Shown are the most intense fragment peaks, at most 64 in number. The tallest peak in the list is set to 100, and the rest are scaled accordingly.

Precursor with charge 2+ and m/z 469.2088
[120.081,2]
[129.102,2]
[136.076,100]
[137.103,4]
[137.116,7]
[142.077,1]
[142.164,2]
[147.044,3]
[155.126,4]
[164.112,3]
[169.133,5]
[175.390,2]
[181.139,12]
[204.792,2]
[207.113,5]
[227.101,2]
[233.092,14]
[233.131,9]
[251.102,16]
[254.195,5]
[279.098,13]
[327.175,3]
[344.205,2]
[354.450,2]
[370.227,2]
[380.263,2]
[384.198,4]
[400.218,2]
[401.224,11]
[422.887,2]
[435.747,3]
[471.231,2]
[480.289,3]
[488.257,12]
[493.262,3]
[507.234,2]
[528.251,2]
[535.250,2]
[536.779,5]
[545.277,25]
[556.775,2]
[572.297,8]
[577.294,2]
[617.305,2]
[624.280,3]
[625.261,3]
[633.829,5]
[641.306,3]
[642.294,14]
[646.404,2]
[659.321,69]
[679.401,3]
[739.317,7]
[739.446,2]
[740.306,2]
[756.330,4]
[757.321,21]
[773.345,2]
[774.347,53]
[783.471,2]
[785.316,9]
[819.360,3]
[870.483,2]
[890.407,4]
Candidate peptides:
#1 YDNGSGYR[+6.0201] (firm, 99%)
PTMs: a heavy SILAC label on R8
Elemental formula: C33[13C]6H54N12O15
Calculated monoisotopic mass: 936.4033 Da
Precursor error: -0.3 ppm
Matched intensity: 70%
Bonds covered: 7 of 7
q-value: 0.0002
Protein's organism: Homo sapiens
Assignments: 136.076 = Imm-Y | 164.112 = y1-NH3 | 181.139 = y1 | 251.102 = a2 | 279.098 = b2 | 327.175 = y2-NH3 | 344.205 = y2 | 384.198 = y3-NH3 | 401.224 = y3 | 471.231 = y4-NH3 | 488.257 = y4 | 528.251 = y5-NH3 | 545.277 = y5 | 641.306 = y6-H2O | 642.294 = y6-NH3 | 659.321 = y6 | 756.330 = y7-H2O | 757.321 = y7-NH3 | 774.347 = y7

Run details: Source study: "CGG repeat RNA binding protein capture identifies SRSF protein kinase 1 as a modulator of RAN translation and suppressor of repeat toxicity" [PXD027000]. The sample originates from Homo sapiens. Conditions of this sample: strain: HEK293T; material: cells; extract: FLAG pull-down of PP7-tagged RNA. Protease for the digest: trypsin. Fragmentation was carried out by HCD, with Orbitrap Fusion as the instrument.